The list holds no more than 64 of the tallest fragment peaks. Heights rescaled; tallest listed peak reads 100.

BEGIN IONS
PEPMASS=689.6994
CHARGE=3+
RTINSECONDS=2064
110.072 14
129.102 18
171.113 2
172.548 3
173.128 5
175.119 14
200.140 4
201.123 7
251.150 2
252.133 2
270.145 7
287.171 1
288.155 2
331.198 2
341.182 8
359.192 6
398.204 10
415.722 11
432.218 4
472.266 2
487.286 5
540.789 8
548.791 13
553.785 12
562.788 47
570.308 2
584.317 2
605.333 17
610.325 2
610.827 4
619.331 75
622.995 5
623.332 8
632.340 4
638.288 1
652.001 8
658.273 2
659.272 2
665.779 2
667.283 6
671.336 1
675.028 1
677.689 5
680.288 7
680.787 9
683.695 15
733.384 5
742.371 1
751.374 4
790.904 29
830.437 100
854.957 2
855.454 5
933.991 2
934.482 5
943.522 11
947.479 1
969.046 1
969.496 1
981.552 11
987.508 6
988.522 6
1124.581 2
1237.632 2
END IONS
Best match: LSSAKPSQTSHLPTSLAADR
Estimated confidence: 0.99
Modified residues: none | Formula: C87H147N27O31 | Theoretical neutral mass: 2066.0756 Da | Backbone bonds with an ion: 14 of 19 | Source protein: Uncharacterized protein C19orf44 (C19orf44, Q9H6X5) | Species: Homo sapiens | Residues the ladder does not order: S7-T9, S15-L16, A17-D19
Annotated peaks: 175.119 is y1; 432.218 is y4; 632.340 is y6; 733.384 is y7; 830.437 is y8; 415.722 is y8 2+; 943.522 is y9; 472.266 is y9 2+; 540.789 is y10 2+; 584.317 is y11 2+; 742.371 is y14 2+; 790.904 is y15 2+; 854.957 is y16 2+; 933.991 is y18 2+; 622.995 is y18 3+; 652.001 is y19 3+; 201.123 is b2; 288.155 is b3; 359.192 is b4; 487.286 is b5; 987.508 is b10; 1124.581 is b11; 562.788 is b11 2+; 619.331 is b12 2+; 270.145 is b3-H2O; 341.182 is b4-H2O; 969.496 is b10-H2O; 553.785 is b11-H2O 2+; 610.325 is b12-H2O 2+; 173.128 is a2; 331.198 is a4; 683.695 is precursor-H2O 3+; 200.140 is int AK; 251.150 is int HL; 287.171 is int SAK; 638.288 is int PSQTSH; 110.072 is imm. H; 623.332 is y18 3+ isotope

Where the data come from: The sample was prepared from Homo sapiens. For these spectra the fragmentation method was HCD.